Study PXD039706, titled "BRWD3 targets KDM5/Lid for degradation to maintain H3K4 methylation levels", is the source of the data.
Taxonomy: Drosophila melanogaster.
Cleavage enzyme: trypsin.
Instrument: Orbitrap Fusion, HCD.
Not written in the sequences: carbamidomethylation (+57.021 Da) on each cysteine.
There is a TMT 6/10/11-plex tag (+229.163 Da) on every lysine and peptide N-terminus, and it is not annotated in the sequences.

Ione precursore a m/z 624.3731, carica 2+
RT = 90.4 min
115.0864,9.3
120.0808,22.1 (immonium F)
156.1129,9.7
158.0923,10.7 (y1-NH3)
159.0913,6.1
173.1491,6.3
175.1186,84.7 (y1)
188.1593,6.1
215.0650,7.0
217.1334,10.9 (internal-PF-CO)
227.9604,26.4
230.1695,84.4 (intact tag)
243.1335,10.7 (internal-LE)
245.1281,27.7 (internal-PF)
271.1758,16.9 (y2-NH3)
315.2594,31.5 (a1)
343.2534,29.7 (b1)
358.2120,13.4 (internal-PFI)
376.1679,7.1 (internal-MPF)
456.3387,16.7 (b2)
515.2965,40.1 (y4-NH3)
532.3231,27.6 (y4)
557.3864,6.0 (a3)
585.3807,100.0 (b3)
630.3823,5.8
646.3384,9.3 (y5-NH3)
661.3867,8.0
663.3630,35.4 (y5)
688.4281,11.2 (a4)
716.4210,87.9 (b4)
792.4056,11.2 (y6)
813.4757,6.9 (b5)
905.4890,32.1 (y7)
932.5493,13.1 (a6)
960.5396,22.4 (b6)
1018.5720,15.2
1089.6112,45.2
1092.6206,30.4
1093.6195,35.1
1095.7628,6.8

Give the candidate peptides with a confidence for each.
LLEMPFIR (99%)